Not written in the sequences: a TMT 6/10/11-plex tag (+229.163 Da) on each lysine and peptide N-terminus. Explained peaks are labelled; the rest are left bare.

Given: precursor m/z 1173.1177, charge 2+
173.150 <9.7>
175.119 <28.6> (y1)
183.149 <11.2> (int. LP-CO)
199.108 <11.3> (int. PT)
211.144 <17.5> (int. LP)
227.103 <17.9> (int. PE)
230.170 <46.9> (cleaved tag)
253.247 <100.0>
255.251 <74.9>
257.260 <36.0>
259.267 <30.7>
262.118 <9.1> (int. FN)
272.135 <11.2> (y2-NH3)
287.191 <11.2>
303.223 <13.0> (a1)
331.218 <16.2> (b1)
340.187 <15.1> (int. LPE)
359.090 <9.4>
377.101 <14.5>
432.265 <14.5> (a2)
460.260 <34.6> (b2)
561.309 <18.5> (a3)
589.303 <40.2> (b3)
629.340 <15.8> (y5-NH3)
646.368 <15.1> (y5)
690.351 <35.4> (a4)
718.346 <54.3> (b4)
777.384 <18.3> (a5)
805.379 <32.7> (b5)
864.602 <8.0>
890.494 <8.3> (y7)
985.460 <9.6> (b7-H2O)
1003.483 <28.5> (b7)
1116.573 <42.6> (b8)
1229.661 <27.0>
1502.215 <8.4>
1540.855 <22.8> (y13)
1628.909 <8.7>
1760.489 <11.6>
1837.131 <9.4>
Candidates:
  TEEESPTLLPELMPLFNR	99%
Calculated mass: 2344.2187 Da; Precursor mass error: +0.9 ppm; Bond coverage: 10 of 17; Source protein: Uncharacterized protein (KIW84_036123, A0A9D4Y434); Protein positions: 195-212; Residues the ladder does not order: P6-T7, L9-E11, L12-M13, P14-N17

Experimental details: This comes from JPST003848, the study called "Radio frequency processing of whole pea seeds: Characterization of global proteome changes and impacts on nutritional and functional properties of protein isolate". Organism: Lathyrus oleraceus subsp. oleraceus. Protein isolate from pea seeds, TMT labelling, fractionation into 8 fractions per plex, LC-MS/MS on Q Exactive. Sample conditions: material: seed protein isolate. Protease: trypsin. Instrument = Q Exactive.